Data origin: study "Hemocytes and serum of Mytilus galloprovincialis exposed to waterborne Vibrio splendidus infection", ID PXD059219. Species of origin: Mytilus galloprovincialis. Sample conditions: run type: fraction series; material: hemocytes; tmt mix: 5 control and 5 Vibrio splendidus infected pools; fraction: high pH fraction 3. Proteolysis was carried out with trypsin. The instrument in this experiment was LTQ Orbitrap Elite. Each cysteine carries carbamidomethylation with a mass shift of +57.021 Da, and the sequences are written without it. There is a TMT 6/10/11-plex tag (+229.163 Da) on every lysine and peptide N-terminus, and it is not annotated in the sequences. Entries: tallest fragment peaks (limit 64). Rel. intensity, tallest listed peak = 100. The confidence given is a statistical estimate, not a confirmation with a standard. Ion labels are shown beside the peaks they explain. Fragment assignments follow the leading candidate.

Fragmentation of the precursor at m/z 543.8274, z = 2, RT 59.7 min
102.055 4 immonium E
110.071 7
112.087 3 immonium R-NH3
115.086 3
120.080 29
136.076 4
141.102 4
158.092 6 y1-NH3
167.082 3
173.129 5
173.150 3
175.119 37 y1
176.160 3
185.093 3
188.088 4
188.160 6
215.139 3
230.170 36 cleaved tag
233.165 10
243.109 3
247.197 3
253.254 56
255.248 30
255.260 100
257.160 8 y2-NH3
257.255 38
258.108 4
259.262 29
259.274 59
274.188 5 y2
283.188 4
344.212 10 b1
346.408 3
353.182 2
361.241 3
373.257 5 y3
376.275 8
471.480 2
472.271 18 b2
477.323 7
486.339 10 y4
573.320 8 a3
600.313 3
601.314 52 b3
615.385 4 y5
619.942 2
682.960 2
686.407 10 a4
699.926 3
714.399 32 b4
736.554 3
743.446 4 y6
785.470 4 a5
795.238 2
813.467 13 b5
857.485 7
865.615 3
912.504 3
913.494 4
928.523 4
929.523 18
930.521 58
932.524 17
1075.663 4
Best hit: NQELVVR
Est. probability: 0.99
Monoisotopic mass: 1085.6396 Da; Explained intensity: 32%; Backbone bonds with an ion: 6 of 6; Protein match: Transglutaminase 1 (MGAL_10B021275, A0A8B6FEN0); Residues: 100-106; Protein's organism: Mytilus galloprovincialis; Order not shown by the fragments: none